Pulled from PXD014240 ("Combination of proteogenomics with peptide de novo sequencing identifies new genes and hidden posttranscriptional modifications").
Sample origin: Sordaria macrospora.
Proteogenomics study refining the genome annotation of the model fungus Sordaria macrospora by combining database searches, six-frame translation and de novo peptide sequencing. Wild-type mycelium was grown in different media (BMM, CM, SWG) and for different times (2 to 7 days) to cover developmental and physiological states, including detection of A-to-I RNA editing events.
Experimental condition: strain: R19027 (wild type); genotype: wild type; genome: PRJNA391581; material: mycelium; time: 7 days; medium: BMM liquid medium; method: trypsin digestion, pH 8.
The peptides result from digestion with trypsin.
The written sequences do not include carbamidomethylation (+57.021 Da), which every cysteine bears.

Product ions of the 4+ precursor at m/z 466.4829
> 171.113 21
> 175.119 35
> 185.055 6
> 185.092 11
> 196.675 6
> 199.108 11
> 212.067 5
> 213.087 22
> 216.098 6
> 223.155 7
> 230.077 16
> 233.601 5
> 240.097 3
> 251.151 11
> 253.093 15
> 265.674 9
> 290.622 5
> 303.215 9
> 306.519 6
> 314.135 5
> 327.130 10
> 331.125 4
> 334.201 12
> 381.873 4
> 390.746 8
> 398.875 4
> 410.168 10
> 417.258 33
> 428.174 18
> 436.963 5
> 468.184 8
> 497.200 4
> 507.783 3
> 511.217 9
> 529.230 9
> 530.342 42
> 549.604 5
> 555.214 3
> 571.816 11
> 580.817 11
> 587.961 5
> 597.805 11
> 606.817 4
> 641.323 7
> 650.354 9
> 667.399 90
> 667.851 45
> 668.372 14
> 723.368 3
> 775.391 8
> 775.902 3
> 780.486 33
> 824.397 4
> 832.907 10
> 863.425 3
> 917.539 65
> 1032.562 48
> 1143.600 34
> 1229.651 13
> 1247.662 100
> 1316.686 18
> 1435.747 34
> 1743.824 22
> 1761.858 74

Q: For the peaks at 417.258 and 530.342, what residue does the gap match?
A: Peak-to-peak difference 113.084; matches leucine or isoleucine (L/I), residue mass 113.084.

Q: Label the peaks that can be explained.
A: 171.113: a2; 175.119: y1; 185.092: internal PD-CO; 199.108: b2; 213.087: internal PD; 216.098: internal NT; 223.155: internal HI-CO; 230.077: internal DN; 251.151: internal HI; 253.093: internal DH; 265.674: y4++; 303.215: y2; 306.519: y7+++; 314.135: b3; 327.130: internal PDN; 331.125: internal DNT; 334.201: y5++; 390.746: y6++; 410.168: b4-H2O; 417.258: y3; 428.174: b4; 468.184: internal SQDH; 507.783: y8-H2O++; 511.217: b5-H2O; 529.230: b5; 530.342: y4; 571.816: y9-H2O++; 580.817: y9++; 587.961: y15+++; 667.399: y5; 667.851: y11++; 775.391: y13++; 780.486: y6; 824.397: y14-NH3++; 832.907: y14++; 917.539: y7; 1032.562: y8; 1143.600: y9-NH3; 1229.651: y10-H2O; 1247.662: y10; 1316.686: y11-H2O; 1435.747: y12; 1761.858: y15

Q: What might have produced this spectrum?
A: TPDNTSSQDHIHLNKR [firm]

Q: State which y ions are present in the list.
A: y1, y2, y3, y4, y5, y6, y7, y8, y9, y10, y11, y12, y13, y14 and y15.

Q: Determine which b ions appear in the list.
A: b2, b3, b4 and b5.

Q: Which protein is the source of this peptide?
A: DAGKc domain-containing protein (SMACR_01011, A0A8S8ZV22), residues 101 to 116.

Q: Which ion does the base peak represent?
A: The peak at m/z 1247.662 belongs to y10, i.e. the last 10 residues (SQDHIHLNKR), charge 1+.